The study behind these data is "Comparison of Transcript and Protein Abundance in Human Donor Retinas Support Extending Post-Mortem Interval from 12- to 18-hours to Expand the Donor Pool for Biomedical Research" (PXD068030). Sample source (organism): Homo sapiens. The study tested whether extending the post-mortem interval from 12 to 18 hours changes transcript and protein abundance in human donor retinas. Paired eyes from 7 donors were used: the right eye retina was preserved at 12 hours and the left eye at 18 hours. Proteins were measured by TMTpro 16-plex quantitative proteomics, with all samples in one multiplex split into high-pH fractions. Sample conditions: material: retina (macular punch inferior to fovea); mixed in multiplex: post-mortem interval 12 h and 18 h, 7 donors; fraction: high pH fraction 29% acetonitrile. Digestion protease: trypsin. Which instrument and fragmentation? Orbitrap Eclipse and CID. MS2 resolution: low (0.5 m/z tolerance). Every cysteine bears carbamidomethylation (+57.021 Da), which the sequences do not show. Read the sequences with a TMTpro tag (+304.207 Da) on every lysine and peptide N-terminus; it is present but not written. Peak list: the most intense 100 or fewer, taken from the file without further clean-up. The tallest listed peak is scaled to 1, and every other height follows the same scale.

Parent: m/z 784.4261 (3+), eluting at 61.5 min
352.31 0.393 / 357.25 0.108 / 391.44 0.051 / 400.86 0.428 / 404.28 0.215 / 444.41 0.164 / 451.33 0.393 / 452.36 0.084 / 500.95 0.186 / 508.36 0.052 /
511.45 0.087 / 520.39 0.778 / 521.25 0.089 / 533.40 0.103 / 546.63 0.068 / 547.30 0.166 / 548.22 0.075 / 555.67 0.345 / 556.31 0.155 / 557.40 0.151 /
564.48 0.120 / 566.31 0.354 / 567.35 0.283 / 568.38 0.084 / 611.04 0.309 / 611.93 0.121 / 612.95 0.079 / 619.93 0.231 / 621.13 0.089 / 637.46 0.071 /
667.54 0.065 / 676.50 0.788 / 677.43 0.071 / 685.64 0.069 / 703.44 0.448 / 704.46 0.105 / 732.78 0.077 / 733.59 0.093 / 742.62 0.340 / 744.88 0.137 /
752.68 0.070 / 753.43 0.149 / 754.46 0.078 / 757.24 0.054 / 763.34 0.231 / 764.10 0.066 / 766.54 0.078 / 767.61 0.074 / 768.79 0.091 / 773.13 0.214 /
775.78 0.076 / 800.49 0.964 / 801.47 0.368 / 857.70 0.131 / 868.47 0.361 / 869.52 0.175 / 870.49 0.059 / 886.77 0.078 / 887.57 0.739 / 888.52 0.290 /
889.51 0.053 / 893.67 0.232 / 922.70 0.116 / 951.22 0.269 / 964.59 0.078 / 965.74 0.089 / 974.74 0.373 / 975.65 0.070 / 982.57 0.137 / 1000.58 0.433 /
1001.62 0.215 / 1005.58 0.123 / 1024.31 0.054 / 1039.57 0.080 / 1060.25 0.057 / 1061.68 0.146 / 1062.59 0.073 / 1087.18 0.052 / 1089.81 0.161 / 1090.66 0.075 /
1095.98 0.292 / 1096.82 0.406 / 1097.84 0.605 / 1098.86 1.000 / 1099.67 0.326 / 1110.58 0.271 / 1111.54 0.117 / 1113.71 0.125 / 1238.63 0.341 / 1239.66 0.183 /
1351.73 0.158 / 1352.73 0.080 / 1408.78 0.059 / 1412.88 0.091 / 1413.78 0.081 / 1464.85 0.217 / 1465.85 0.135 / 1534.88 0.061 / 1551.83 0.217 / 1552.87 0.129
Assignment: VYWDNGAQIISPHDK
Match probability: 0.99
Elemental formula: C95[13C]14H165N23[15N]4O30
Error: -0.1 ppm
Matched intensity: 62%
Bond coverage: 13 of 14
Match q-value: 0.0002
Protein's organism: Homo sapiens
Annotation: 352.31 is y3 2+, 400.86 is y4 2+, 404.28 is b1, 444.41 is y5 2+, 451.33 is y1, 452.36 is y1 M+1, 500.95 is y6 2+, 520.39 is b6 2+, 555.67 is b7 2+, 566.31 is y2, 611.04 is b8-H2O 2+, 619.93 is b8 2+, 667.54 is b9-H2O 2+, 676.50 is b9 2+, 685.64 is y10 2+, 703.44 is y3, 704.46 is y3 M+1, 742.62 is y11 2+, 753.43 is b3, 754.46 is b3 M+1, 800.49 is y4, 801.47 is y4 M+1, 868.47 is b4, 887.57 is y5, 888.52 is y5 M+1, 893.67 is b13 2+, 951.22 is b14 2+, 964.59 is b5-H2O, 974.74 is y14 2+, 982.57 is b5 or y6-H2O, 1000.58 is y6, 1001.62 is y6 M+1, 1039.57 is b6, 1110.58 is b7, 1111.54 is b7 M+1, 1113.71 is y7, 1238.63 is b8, 1239.66 is b8 M+1, 1351.73 is b9, 1464.85 is b10, 1465.85 is b10 M+1, 1534.88 is b11-NH3, 1551.83 is b11, 1552.87 is b11 M+1